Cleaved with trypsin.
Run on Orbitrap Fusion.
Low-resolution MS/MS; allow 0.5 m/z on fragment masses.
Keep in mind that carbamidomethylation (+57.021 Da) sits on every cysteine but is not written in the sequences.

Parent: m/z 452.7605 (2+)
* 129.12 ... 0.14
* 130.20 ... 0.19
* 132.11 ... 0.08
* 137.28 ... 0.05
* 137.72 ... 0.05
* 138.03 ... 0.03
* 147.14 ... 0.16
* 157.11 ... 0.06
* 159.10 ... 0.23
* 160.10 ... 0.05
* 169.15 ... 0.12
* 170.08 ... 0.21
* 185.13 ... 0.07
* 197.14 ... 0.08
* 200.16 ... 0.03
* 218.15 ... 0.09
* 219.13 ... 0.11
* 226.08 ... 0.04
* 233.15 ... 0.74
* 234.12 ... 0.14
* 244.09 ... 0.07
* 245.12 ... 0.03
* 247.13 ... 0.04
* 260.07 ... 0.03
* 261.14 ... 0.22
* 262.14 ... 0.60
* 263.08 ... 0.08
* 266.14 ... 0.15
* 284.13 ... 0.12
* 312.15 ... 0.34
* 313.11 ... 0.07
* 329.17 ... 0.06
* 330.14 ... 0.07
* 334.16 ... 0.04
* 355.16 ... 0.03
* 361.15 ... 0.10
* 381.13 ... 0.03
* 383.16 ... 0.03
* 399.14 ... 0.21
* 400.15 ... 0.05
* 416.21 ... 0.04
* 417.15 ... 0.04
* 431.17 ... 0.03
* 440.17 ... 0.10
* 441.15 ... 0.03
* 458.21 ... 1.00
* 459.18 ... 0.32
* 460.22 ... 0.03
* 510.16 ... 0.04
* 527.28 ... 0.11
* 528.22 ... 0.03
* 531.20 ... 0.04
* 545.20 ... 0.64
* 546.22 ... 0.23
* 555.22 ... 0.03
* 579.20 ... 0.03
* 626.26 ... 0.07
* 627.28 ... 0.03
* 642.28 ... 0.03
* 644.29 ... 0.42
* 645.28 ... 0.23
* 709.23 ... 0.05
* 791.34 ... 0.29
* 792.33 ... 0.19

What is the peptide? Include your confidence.
- IFVSPVDK (confidence 99%)

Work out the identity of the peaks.
147.14 [y1], 262.14 [y2], 361.15 [y3], 458.21 [y4], 545.20 [y5], 644.29 [y6], 791.34 [y7], 261.14 [b2], 129.12 [y1-H2O], 440.17 [y4-H2O], 527.28 [y5-H2O], 233.15 [a2], 459.18 [y4 M+1], 546.22 [y5 M+1], 645.28 [y6 M+1], 792.33 [y7 M+1]